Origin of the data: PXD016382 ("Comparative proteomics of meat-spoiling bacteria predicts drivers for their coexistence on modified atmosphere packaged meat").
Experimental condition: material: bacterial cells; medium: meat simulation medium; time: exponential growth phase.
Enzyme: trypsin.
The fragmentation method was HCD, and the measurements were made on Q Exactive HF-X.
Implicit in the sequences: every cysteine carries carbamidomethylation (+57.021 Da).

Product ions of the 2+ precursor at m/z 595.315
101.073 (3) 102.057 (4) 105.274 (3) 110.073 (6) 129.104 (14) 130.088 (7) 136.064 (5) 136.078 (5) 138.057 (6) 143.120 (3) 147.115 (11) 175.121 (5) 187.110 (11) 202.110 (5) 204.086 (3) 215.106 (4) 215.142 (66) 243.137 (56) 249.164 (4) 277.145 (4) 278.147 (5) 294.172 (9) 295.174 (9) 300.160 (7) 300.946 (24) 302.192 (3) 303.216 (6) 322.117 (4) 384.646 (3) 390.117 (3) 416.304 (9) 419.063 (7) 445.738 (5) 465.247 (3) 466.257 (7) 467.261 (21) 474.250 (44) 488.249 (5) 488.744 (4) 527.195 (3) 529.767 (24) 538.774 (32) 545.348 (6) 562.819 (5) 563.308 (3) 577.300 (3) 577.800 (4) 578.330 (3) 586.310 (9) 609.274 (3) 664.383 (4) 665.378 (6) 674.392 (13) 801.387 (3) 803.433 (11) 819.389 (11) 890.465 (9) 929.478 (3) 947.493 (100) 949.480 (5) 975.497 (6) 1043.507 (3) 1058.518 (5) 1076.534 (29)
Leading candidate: IEGSEEEIRK
Est. probability: 99%
Mods: none | Chemical formula: C49H84N14O20 | Theoretical neutral mass: 1188.5986 Da | Share of listed intensity explained: 67% | Bonds covered: 9 of 9 | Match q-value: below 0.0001 | Source protein: DNA polymerase III PolC-type (polC, A0AAW8RE42) | Species: Carnobacterium divergens | Neutral mass: 1188.615 Da | Order not fixed by the main ion series: none
Annotation:
- 147.115: y1+
- 303.216: y2+
- 416.304: y3+
- 545.348: y4+
- 674.392: y5+
- 803.433: y6+
- 890.465: y7+
- 445.738: y7++
- 947.493: y8+
- 474.250: y8++
- 1076.534: y9+
- 538.774: y9++
- 243.137: b2+
- 300.160: b3+
- 1043.507: b9+
- 129.104: y1-H2O+
- 130.088: y1-NH3+
- 929.478: y8-H2O+
- 465.247: y8-H2O++
- 1058.518: y9-H2O+
- 529.767: y9-H2O++
- 215.142: a2+
- 586.310: parent-H2O++
- 102.057: imm(E)